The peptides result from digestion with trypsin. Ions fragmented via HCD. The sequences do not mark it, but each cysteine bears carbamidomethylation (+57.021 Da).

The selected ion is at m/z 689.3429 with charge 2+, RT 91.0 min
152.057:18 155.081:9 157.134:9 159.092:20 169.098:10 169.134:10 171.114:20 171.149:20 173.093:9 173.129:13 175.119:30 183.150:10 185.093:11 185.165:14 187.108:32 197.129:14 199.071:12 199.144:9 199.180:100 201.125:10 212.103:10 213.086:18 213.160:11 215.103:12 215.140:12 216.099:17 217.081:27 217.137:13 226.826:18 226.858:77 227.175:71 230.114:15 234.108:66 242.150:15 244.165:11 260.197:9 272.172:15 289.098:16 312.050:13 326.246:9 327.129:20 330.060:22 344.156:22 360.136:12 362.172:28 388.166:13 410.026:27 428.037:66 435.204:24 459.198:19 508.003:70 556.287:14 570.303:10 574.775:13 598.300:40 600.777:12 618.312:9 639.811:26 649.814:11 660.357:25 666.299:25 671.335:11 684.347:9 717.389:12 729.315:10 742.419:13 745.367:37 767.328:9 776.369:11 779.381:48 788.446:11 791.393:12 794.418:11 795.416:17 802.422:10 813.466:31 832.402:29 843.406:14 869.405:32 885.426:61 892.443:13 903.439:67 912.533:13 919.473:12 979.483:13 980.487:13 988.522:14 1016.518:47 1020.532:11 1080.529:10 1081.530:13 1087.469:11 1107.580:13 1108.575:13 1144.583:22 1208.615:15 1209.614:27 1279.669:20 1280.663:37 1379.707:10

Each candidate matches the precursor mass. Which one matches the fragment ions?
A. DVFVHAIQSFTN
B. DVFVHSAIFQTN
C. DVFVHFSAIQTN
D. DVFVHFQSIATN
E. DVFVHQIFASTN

Selected: C, DVFVHFSAIQTN.

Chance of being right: 0.99
Assigned peaks: 903.439: b_8+; 234.108: y_2+; 885.426: b_8-H2O+; 1016.518: b_9+; 598.300: b_5+; 745.367: b_6+; 187.108: a_2+; 832.402: b_7+; 362.172: b_3+; 217.081: y_2-NH3+; 1144.583: b_10+; 344.156: y_3-H2O+; 216.099: y_2-H2O+; 988.522: a_9+; 215.103: b_2+; 570.303: a_5+